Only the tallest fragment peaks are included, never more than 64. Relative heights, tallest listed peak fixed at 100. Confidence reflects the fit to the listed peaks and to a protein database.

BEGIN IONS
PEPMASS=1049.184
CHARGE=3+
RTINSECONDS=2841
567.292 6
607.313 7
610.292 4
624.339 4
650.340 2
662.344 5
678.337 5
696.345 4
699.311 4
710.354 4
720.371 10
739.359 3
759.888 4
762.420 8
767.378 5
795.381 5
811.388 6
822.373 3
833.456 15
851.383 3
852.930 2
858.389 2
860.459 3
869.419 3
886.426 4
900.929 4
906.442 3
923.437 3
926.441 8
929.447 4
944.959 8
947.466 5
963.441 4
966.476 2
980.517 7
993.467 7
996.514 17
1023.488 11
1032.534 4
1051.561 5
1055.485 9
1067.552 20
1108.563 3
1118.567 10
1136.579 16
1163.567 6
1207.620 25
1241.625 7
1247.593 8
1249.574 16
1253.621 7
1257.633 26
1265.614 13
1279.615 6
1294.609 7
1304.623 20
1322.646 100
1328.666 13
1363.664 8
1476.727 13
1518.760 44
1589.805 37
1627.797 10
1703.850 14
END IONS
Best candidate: GPIENLFDHIADPVANNAW(kyn)AYATNFVPGK
Est. probability: 0.90
Molecular formula: C144H209N37O43
Theoretical neutral mass: 3144.5305 Da
Share of listed intensity explained: 66%
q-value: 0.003
Observed mass: 3144.530 Da
Residues whose order the peaks leave open: G1-L6, F7-D8, T23-K29
Ion assignments:
567.292: internal-PVANNA
607.313: b6-NH3
624.339: b6
710.354: b13++
759.888: b14++
762.420: y7
833.456: y8
886.426: b8
900.929: b17-NH3++
944.959: b18++
996.514: y9
1023.488: b9
1067.552: y10
1118.567: b10-H2O
1136.579: b10
1207.620: b11
1257.633: y11
1304.623: b12-H2O
1322.646: b12
1328.666: y12
1518.760: b14
1589.805: b15
1627.797: y15
1703.850: b16

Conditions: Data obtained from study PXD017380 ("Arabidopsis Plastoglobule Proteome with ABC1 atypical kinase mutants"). Biological source: Arabidopsis thaliana. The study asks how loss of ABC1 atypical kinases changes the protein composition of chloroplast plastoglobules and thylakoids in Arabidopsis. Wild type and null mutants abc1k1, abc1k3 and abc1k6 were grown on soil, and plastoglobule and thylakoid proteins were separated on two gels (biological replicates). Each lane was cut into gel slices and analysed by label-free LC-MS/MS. Recorded for this sample: strain: Col-0; time: 2.5 weeks growth; medium: soil, 16 hour photoperiod. The enzyme used for digestion was trypsin. Acquisition instrument: Q Exactive.